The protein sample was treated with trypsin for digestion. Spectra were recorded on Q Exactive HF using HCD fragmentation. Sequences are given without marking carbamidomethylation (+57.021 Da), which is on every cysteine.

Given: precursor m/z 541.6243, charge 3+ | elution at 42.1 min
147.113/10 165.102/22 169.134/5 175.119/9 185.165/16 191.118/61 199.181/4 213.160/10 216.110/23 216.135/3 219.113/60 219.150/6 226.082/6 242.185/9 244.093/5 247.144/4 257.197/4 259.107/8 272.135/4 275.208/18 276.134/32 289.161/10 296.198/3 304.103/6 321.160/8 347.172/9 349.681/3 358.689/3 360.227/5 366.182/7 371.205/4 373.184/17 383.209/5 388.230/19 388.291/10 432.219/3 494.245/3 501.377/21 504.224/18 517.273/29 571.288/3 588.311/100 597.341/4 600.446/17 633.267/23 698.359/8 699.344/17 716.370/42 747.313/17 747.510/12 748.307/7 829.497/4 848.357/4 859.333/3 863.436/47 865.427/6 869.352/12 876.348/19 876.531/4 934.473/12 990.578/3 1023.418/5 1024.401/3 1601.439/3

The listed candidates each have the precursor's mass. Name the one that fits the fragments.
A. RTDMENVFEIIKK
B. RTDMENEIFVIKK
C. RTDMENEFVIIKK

(C)
b and y ions with a match: 9 for A, 10 for B and 12 for C.

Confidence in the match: very high, 99%
Matched peaks: 147.113 [y1]; 257.197 [y2-H2O]; 275.208 [y2]; 360.227 [int. FVI]; 373.184 [b3]; 388.291 [y3]; 501.377 [y4]; 504.224 [b4]; 600.446 [y5]; 633.267 [b5]; 747.313 [b6]; 747.510 [y6]; 848.357 [a7]; 859.333 [b7-NH3]; 876.348 [b7]; 1023.418 [b8]
Another precursor seems to contribute: FAFQAEVNR, 2+, precursor 541.27. Ions: 175.119 [y1]; 219.113 [b2]; 289.161 [y2]; 366.182 [b3]; 388.230 [y3]; 517.273 [y4]; 588.311 [y5]; 716.370 [y6]; 863.436 [y7]; 934.473 [y8]